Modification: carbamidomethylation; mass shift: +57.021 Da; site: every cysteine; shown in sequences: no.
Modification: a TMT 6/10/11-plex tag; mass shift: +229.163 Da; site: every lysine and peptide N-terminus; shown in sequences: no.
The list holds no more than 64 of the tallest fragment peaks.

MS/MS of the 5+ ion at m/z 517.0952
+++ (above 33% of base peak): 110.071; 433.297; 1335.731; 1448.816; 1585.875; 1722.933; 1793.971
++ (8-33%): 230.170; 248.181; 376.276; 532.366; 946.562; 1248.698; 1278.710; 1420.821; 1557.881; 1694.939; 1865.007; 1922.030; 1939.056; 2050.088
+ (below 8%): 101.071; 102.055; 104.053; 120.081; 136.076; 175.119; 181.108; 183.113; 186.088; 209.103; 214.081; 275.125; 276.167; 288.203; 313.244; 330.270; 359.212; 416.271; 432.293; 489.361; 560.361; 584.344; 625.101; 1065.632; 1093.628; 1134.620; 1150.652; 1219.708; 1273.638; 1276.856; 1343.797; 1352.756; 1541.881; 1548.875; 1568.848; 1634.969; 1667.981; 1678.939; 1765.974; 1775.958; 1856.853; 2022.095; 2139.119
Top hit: ETEKFGQGIHHAAGQVGK (0.99)
Molecular formula: C106[13C]12H188N29[15N]3O32 | Theoretical neutral mass: 2580.4381 Da | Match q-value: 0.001 | Source protein: Suprabasin (SBSN, Q6UWP8) | Residues whose order the peaks leave open: T2-K4
Identified fragments: 376.28 (y1) | 433.30 (y2) | 532.37 (y3) | 359.21 (b1) | 946.56 (b4) | 1093.63 (b5) | 1150.65 (b6) | 1278.71 (b7) | 1335.73 (b8) | 1448.82 (b9) | 1585.88 (b10) | 1722.93 (b11) | 1793.97 (b12) | 1865.01 (b13) | 1922.03 (b14) | 2050.09 (b15) | 416.27 (y2-17) | 1568.85 (b10-17) | 1775.96 (b12-18) | 1065.63 (a5) | 1420.82 (a9) | 1557.88 (a10) | 1694.94 (a11) | 1765.97 (a12) | 2022.10 (a15) | 181.11 (HA-28 internal) | 186.09 (GQ internal) | 209.10 (HA internal) | 275.13 (HH internal) | 101.07 (Q immonium) | 102.06 (E immonium) | 110.07 (H immonium) | 120.08 (F immonium) | 230.17 (whole tag)

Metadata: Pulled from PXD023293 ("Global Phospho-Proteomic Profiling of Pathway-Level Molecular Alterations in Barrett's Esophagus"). Sample species: Homo sapiens. Experimental condition: material: esophageal biopsy; multiplexed: Barrett's esophagus, paired adjacent normal and non-Barrett's control biopsies. Protease: trypsin. The peptides were measured on Q Exactive HF-X. Fragments with a clear isotope pattern were recalculated as singly charged ions.